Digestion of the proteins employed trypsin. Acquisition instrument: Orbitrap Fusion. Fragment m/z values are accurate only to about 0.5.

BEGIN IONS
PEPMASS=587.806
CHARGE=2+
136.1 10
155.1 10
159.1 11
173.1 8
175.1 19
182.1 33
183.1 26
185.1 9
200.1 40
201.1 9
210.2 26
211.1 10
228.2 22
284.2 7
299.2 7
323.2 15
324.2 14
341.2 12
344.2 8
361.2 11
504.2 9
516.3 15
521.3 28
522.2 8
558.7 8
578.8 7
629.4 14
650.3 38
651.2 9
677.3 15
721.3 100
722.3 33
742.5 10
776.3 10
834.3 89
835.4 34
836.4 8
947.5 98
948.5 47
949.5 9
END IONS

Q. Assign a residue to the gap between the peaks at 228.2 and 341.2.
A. Here the gap is 113.0, a match for leucine or isoleucine (L/I) with its residue mass of 113.1.

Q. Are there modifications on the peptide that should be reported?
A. Yes, list carbamidomethylation on C7.

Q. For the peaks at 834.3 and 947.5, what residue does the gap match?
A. A gap of 113.2 fits leucine or isoleucine (L/I), residue mass 113.1.

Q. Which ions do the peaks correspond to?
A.
159.1  Imm-W
175.1  y1
200.1  a2
210.2  b2-H2O
228.2  b2
323.2  b3-H2O
341.2  b3
344.2  y2-NH3
361.2  y2
504.2  y3-NH3
521.3  y3
522.2  y3 isotope
578.8  parent-H2O 2+
650.3  y4
651.2  y4 isotope
721.3  y5
722.3  y5 isotope
834.3  y6
835.4  y6 isotope
947.5  y7
948.5  y7 isotope

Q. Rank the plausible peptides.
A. QVILAEC[Carbamidomethyl]WR
Confidence: confident, 99%